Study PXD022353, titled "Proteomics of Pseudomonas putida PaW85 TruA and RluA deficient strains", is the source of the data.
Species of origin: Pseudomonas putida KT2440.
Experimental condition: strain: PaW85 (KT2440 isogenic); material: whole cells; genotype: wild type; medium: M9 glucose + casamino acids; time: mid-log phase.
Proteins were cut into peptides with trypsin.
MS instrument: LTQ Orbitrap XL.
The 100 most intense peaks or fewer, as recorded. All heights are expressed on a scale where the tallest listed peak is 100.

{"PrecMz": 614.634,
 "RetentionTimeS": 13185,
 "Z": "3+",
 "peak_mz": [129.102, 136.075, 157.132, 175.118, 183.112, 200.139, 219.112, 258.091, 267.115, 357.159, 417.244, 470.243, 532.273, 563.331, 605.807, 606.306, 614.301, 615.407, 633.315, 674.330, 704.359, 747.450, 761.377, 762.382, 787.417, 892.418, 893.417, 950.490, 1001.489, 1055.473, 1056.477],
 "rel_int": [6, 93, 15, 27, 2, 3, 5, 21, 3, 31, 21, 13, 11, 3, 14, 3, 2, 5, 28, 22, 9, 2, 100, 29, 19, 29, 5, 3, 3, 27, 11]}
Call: FGLPC[Carbamidomethyl]VIYMGATDIER
Probability: 0.99
Formula: C82H128N20O24S2
Calculated monoisotopic mass: 1840.8852 Da
Intensity explained: 88%
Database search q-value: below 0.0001
From protein: Tryptophan synthase beta chain (trpB, Q88RP6)
Peaks accounted for:
| m/z | ion |
|---|---|
| 761.377 | y7 |
| 136.075 | immonium Y |
| 357.159 | int PC[Carbamidomethyl]V |
| 892.418 | y8 |
| 762.382 | y7 13C |
| 633.315 | y5 |
| 175.118 | y1 |
| 1055.473 | y9 |
| 674.330 | b6 |
| 417.244 | y3 |
| 258.091 | int PC[Carbamidomethyl] |
| 787.417 | b7 |
| 470.243 | int LPC[Carbamidomethyl]V |
| 1056.477 | y9 13C |
| 532.273 | y4 |
| 704.359 | y6 |
| 893.417 | y8 13C |
| 950.490 | b8 |